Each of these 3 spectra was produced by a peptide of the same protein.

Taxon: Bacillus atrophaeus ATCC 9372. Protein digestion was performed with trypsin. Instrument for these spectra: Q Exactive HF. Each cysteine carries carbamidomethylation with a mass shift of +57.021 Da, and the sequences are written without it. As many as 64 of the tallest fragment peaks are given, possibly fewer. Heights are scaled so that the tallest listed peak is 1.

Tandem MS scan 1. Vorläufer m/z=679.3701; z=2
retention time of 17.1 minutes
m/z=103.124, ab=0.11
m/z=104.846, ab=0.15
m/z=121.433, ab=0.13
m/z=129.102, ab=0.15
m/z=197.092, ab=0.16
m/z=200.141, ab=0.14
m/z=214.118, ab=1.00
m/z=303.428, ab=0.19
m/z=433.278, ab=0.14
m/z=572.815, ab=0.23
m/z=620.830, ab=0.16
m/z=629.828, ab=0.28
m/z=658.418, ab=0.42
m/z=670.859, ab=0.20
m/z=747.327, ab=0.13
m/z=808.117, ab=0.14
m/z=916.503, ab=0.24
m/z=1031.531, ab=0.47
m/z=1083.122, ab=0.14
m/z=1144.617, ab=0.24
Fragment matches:
m/z 214.118: b2+
m/z 1031.531: y9+
m/z 658.418: y6+
m/z 629.828: y11++
m/z 1144.617: y10+
m/z 916.503: y8+
m/z 572.815: y10++
m/z 670.859: prec-NH3++
m/z 620.830: y11-H2O++
m/z 197.092: b2-NH3+
m/z 129.102: y1-H2O+
m/z 433.278: y4+
Ranked matches:
  VNIDEEPKKGTK (confident, 99%)

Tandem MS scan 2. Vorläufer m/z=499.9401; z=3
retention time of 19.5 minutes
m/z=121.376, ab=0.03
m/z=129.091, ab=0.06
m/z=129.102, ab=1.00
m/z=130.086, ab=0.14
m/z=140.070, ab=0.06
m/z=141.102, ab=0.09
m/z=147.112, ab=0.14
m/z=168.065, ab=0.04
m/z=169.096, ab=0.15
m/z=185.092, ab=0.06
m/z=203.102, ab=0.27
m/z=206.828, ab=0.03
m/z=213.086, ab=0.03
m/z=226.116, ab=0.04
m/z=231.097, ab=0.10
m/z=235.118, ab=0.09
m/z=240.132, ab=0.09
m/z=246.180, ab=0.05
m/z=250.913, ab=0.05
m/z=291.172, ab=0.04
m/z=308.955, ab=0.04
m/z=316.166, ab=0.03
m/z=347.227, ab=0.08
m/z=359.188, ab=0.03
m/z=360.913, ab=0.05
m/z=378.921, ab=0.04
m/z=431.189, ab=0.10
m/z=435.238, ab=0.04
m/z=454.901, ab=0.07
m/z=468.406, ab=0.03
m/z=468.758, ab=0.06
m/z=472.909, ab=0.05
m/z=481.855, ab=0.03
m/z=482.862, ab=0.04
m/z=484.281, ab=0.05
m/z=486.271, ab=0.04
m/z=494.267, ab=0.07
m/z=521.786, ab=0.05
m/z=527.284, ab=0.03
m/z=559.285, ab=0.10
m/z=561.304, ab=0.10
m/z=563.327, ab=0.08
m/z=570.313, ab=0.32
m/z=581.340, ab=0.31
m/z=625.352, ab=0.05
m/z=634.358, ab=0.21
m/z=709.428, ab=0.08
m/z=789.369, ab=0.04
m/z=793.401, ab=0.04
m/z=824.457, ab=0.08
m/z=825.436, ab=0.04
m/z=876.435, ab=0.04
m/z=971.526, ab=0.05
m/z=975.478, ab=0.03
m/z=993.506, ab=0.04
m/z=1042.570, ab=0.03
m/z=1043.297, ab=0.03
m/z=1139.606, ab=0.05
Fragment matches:
m/z 129.102: y1-H2O+
m/z 570.313: y10++
m/z 581.340: y5+
m/z 203.102: a2+
m/z 634.358: y11++
m/z 169.096: int PA
m/z 147.112: y1+
m/z 130.086: y1-NH3+
m/z 559.285: int PAFDK
m/z 431.189: int PAFD
m/z 231.097: b2+
m/z 561.304: y10-H2O++
m/z 141.102: int PA-CO
m/z 235.118: int PH
m/z 824.457: y7+
m/z 563.327: y5-H2O+
m/z 347.227: y3+
m/z 709.428: y6+
m/z 494.267: prec-NH3+++
m/z 971.526: y8+
m/z 246.180: y2+
m/z 484.281: y4+
m/z 1139.606: y10+
m/z 625.352: y11-H2O++
m/z 521.786: y9++
m/z 291.172: y5++
m/z 789.369: b7+
m/z 486.271: y8++
m/z 213.086: b2-H2O+
m/z 527.284: b5+
m/z 1042.570: y9+
m/z 316.166: int PAF
m/z 359.188: b3+
Ranked matches:
  TEKPAFDKPHTVK (confident, 99%)

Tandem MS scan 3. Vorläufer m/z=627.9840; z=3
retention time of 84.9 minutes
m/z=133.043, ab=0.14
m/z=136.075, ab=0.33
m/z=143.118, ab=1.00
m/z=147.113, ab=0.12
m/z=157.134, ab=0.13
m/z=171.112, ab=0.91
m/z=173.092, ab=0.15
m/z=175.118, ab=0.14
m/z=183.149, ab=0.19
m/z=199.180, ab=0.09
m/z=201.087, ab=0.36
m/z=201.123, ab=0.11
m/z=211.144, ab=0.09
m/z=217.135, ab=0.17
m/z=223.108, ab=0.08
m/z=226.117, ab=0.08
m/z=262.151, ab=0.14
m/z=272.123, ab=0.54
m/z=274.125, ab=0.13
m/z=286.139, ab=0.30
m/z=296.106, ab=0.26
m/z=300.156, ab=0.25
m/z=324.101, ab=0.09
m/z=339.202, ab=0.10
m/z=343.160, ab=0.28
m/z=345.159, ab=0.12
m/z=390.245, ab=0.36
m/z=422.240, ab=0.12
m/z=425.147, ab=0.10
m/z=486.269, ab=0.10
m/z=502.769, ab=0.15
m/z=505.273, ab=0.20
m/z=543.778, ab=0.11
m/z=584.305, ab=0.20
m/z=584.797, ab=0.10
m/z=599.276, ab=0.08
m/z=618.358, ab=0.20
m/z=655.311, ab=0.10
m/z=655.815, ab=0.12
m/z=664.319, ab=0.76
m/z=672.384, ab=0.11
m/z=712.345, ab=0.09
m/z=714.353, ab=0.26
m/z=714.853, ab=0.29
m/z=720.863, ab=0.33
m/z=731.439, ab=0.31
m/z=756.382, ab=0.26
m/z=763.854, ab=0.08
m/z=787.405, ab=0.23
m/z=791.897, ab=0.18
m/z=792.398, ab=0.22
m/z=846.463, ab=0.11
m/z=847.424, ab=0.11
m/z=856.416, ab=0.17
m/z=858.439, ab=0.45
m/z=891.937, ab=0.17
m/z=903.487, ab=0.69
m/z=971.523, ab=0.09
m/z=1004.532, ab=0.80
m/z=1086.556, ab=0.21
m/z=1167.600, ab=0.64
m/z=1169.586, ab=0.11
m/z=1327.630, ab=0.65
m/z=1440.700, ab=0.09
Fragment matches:
m/z 143.118: a2+
m/z 171.112: b2+
m/z 1004.532: y9+
m/z 664.319: y11++
m/z 903.487: y8+
m/z 1327.630: y11+
m/z 1167.600: y10+
m/z 272.123: int AEA
m/z 390.245: y3+
m/z 201.087: int AE
m/z 720.863: y12++
m/z 136.075: imm Y
m/z 731.439: y6+
m/z 343.160: int AEAA
m/z 756.382: y13++
m/z 296.106: int CY-CO
m/z 300.156: b3+
m/z 792.398: y14++ isotope
m/z 618.358: y5+
m/z 505.273: y4+
m/z 584.305: y10++
m/z 791.897: y14++
m/z 856.416: y15++
m/z 891.937: y16++
m/z 173.092: int AE-CO
m/z 502.769: y9++
m/z 262.151: y2+
m/z 175.118: y1+
m/z 133.043: imm C(cam)
m/z 345.159: int AIC
m/z 655.815: y11-H2O++ isotope
m/z 846.463: y7+
m/z 655.311: y11-H2O++
m/z 425.147: int CYT
m/z 324.101: int CY
m/z 1440.700: y12+
m/z 712.345: y12-NH3++
Ranked matches:
  VAEAAICYTGDILDKSR (confident, 99%)
Probably mixed in: GLDIADHIGFAK (2+, m/z 628.84): y1+ 147.113, b3+ 286.139, y4+ 422.240, y6+ 672.384, y7+ 787.405, y10+ 1086.556

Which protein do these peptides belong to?
Pyruvate carboxylase (BATR1942_05205, A0ABM5LVT0).

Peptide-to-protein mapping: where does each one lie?
TEKPAFDKPHTVK (490-502), VNIDEEPKKGTK (503-514), VAEAAICYTGDILDKSR (671-687).

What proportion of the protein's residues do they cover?
The covered part amounts to 42 of 1149 residues (4%).